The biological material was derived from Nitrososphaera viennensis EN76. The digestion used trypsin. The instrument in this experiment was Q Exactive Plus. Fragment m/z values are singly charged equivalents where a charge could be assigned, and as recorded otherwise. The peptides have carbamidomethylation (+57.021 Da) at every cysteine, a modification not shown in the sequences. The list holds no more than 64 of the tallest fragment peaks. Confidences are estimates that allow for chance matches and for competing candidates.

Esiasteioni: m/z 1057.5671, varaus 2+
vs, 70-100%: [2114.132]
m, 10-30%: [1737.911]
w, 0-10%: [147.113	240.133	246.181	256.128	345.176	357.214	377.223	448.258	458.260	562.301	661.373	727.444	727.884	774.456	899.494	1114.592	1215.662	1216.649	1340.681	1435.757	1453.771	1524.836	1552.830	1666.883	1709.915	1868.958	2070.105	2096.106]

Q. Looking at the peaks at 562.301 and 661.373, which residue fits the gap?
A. The distance between the peaks is 99.072, which fits the residue mass of valine (V), 99.068.

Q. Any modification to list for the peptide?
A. No modifications to list.

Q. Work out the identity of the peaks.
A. y1 at 147.113 | y2 at 246.181 | b3-H2O at 256.128 | b4 at 345.176 | int TAAI at 357.214 | y3 at 377.223 | y4 at 448.258 | b5 at 458.260 | y5 at 562.301 | y6 at 661.373 | b7 at 727.444 | y7 at 774.456 | b9 at 899.494 | b12 at 1114.592 | b14 at 1340.681 | b15-H2O at 1435.757 | b15 at 1453.771 | a16 at 1524.836 | b16 at 1552.830 | b17 at 1666.883 | a18 at 1709.915 | b18 at 1737.911 | b19 at 1868.958 | p at 2114.132

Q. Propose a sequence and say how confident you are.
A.
1) TTAAIIRGDGTGPELVNAMVK, probability 0.99

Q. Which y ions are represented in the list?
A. y1, y2, y3, y4, y5, y6 and y7.

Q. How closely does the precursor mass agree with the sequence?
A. Theory gives m/z 1057.5673; the error is then -0.2 ppm.